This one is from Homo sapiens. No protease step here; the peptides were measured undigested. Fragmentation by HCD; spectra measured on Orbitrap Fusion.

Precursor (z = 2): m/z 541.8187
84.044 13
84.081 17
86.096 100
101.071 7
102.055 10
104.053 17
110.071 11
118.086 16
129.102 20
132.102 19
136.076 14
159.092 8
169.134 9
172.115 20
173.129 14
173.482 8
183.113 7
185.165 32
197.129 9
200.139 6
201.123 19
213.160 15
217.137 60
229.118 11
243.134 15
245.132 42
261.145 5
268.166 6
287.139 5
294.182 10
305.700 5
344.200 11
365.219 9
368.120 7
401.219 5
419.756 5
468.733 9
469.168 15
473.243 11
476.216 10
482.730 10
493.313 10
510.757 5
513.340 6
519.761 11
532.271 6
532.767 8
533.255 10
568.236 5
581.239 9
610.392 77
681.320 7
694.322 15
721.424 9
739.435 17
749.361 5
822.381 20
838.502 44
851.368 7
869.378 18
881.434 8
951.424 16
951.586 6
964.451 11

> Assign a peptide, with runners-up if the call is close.
MLVEPPVAKV (prob. 99%)

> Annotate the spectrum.
imm(E-H2O)	84.044
imm(K-NH3)	84.081
imm(L/I)	86.096
imm(E)	102.055
imm(M)	104.053
y1+	118.086
int(PV-CO)	169.134
int(PV)	197.129
int(AK)	200.139
int(VE-CO)	201.123
a2+	217.137
int(VE)	229.118
b2+	245.132
int(PVA)	268.166
int(PPV)	294.182
y6++	305.700
b3+	344.200
int(PPVA)	365.219
y8++	419.756
b4+	473.243
int(PPVAK)	493.313
y5+	513.340
y6+	610.392
y7-H2O+	721.424
y7+	739.435
y8+	838.502
y9+	951.586
Another precursor seems to contribute: IVDDHTPWV (2+), giving b2+ 213.160, y3+ 401.219, b6+ 681.320, y7+ 869.378, b8+ 964.451